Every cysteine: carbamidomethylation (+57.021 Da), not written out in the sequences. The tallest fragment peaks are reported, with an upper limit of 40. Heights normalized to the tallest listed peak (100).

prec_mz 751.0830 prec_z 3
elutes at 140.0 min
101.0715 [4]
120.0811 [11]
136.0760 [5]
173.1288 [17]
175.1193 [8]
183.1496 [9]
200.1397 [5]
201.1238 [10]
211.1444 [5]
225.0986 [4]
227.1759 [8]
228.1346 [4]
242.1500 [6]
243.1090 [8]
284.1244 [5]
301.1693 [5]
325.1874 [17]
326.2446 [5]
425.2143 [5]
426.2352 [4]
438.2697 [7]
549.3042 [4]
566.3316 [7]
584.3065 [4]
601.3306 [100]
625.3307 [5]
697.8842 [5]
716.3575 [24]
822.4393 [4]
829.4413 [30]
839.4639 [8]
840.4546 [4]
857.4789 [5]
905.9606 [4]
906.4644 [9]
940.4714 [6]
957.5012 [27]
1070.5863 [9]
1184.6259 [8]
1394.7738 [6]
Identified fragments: y_1 = 175.1193, y_5 = 601.3306, y_5^2+ = 301.1693, y_6 = 716.3575, y_7 = 829.4413, y_8 = 957.5012, y_9 = 1070.5863, y_10 = 1184.6259, y_12 = 1394.7738, y_12^2+ = 697.8842, b_2 = 201.1238, b_8 = 857.4789, y_5-NH3 = 584.3065, y_8-NH3 = 940.4714, b_4-H2O = 425.2143, b_6-H2O = 625.3307, b_8-H2O = 839.4639, b_8-NH3 = 840.4546, a_2 = 173.1288, int. PL-CO = 183.1496, int. LN-CO = 200.1397, int. PL = 211.1444, int. LL = 227.1759, int. LN = 228.1346, int. LQ = 242.1500, int. NQ = 243.1090, int. PLN = 325.1874, int. TPLN = 426.2352, int. PLNL = 438.2697, int. PLNLQ = 566.3316, imm Q = 101.0715
Rank 1: TVNQSLLTPLNLQIDPSIQ(+0.98)R (probable, 90%)
Modified residues: deamidation on Q19
Chemical formula: C98H167N27O33
Calculated monoisotopic mass: 2250.2220 Da
Error: +2.3 ppm
Protein match: Keratin, type II cytoskeletal 5 (KRT5, P13647)
Location: 144-163
Measured neutral mass: 2250.227 Da
Order not fixed by the main ion series: T1-V2, N3-T8, P9-L10, P16-Q19

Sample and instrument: Source species: Homo sapiens. Sample details: material: stimulated saliva; extract: LysC and trypsin digest; method: nano-LC C18 reversed phase, Q Exactive HF, top12 DDA HCD. Ions fragmented via HCD.